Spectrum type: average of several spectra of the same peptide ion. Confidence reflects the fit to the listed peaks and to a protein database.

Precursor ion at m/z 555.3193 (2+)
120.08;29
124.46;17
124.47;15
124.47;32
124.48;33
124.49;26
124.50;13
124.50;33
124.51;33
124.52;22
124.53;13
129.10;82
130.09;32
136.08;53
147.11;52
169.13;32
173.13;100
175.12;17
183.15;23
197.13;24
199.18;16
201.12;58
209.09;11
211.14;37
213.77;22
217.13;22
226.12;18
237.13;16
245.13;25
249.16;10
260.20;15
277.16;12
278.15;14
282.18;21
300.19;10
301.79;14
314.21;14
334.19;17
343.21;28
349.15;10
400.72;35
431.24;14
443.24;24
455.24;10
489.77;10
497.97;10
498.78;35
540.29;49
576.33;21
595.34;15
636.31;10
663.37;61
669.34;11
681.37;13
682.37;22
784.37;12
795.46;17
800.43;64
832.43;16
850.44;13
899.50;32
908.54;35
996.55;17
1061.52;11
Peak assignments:
| m/z | ion |
|---|---|
| 129.10 | y1-H2O |
| 130.09 | y1-NH3 |
| 147.11 | y1 |
| 183.15 | a2 |
| 211.14 | b2 |
| 260.20 | y2 |
| 334.19 | internal-PVH |
| 400.72 | y8++ |
| 489.77 | y10-H2O++ |
| 498.78 | y10++ |
| 576.33 | y6 |
| 663.37 | y7 |
| 800.43 | y8 |
| 832.43 | b9-H2O |
| 850.44 | b9 |
| 899.50 | y9 |
| 996.55 | y10 |
Sequence: IPVHSGSATLK (0.99)
Chemical formula: C49H84N14O15
Calculated monoisotopic mass: 1108.6241 Da
Matched intensity: 34%
From protein: Tryptophan synthase beta chain (trpB, P0A879)
Location: 157-167
Organism: Escherichia coli
Order not shown by the fragments: G6-T9

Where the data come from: This one is from Escherichia coli. Fragmentation used: HCD.